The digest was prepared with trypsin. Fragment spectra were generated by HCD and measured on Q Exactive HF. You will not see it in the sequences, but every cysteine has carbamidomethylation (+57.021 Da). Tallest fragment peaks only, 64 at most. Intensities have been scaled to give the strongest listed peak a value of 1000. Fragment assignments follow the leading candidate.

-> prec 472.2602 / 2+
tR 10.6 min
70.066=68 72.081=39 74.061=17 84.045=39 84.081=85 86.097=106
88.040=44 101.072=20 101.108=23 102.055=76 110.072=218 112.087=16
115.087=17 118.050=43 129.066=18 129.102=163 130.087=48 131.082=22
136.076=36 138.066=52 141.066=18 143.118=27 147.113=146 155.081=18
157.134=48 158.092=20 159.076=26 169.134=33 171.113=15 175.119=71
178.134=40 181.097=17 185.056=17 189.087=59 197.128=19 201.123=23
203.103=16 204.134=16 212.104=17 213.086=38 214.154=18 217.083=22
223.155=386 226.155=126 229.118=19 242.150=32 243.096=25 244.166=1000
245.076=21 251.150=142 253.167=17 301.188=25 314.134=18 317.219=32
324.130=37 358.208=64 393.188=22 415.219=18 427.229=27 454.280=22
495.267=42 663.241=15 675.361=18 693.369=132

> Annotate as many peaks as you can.
m/z 70.07: immonium P
m/z 74.06: immonium T
m/z 84.08: immonium K-NH3
m/z 86.10: immonium L/I
m/z 101.11: immonium K
m/z 110.07: immonium H
m/z 129.10: y1-H2O
m/z 130.09: y1-NH3
m/z 147.11: y1
m/z 204.13: y2
m/z 212.10: int(GPG)
m/z 223.16: a2
m/z 251.15: b2
m/z 301.19: y3
m/z 358.21: y4
m/z 393.19: int(PTHG)
m/z 495.27: y5
m/z 675.36: y7-H2O
m/z 693.37: y7

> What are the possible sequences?
HIPTHGPGK [0.99]